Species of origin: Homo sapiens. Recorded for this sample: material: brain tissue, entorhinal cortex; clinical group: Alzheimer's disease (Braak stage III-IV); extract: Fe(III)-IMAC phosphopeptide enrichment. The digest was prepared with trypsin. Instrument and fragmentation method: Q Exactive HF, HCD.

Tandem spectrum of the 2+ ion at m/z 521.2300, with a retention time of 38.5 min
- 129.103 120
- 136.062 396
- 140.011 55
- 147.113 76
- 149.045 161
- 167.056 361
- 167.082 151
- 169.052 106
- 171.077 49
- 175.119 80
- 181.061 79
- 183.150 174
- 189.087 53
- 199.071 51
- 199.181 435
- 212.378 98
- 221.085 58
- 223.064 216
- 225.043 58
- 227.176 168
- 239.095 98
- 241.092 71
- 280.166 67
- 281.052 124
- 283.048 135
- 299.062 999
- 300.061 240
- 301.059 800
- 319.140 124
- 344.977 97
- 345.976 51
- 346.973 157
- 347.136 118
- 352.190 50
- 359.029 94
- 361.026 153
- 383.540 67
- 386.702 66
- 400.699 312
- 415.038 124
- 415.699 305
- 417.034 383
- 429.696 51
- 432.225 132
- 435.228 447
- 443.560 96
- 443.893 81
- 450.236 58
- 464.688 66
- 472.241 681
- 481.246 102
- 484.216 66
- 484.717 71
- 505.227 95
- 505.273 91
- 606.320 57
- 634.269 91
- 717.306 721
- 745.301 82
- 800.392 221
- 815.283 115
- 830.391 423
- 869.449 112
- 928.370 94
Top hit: ILT(+79.97)EDQDK
Reliability: 0.99
Mods: phosphorylation on T3
Elemental formula: C40H69N10O20P
Calculated mass: 1040.4427 Da
Precursor error: +2.6 ppm
Share of listed intensity explained: 29%
Bonds covered: 5 of 7
Source protein: Mitogen-activated protein kinase kinase kinase 5 (MAP3K5, Q99683)
Order not shown by the fragments: D5-D7
Explained peaks: 129.103 y1-H2O, 147.113 y1, 199.181 a2, 227.176 b2, 415.699 y7-H3PO4 2+, 464.688 y7 2+, 472.241 prec-H3PO4 2+, 505.227 y4, 634.269 y5, 717.306 y6-H3PO4, 815.283 y6, 830.391 y7-H3PO4, 928.370 y7